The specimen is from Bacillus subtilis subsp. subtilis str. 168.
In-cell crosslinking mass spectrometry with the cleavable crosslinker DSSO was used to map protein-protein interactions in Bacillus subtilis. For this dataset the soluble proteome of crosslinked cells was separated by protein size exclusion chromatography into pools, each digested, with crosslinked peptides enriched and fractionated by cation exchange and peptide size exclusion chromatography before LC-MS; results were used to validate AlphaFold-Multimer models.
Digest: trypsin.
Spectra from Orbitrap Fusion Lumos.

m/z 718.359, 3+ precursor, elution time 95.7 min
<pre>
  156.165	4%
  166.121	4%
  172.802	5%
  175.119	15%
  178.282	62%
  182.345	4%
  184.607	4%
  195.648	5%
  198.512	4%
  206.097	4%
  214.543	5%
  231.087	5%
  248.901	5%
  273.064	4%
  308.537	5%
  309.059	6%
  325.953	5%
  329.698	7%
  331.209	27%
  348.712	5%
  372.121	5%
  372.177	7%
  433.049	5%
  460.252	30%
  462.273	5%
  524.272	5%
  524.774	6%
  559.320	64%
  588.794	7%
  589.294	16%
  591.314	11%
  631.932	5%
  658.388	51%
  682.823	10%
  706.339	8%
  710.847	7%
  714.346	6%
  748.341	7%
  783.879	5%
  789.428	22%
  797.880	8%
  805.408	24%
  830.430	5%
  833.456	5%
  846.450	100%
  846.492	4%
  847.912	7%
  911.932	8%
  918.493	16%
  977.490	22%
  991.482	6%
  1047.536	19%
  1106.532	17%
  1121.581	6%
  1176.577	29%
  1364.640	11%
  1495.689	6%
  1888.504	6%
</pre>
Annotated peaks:
846.450,y8
559.320,y5
658.388,y6
460.252,y4
1176.577,b10
331.209,y3
805.408,b7
977.490,y9
789.428,y7
1047.536,b9
1106.532,y10
918.493,b8
175.119,y1
1364.640,b12
591.314,b5
682.823,b12++
911.932,b16++
797.880,b14++
706.339,b6
588.794,b10++
329.698,y6++
748.341,b13++
372.177,internal LEE
1495.689,b13
524.774,b9++ M+1
524.272,b9++
462.273,b4
Proposed peptide: GYKLEDVLEEMGMVVEGVR (firm, 99%)
Mods: none
Chemical formula: C93H153N23O31S2
Theoretical neutral mass: 2152.0544 Da
Intensity explained: 71%
Backbone bonds with an ion: 14 of 18
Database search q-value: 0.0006
Protein: Glycerol-3-phosphate dehydrogenase [NAD(P)+] (gpsA, P46919)
Location: 267-285
Species: Bacillus subtilis
Measured neutral mass: 2152.055 Da
Residues whose order the peaks leave open: G1-L4, G17-V18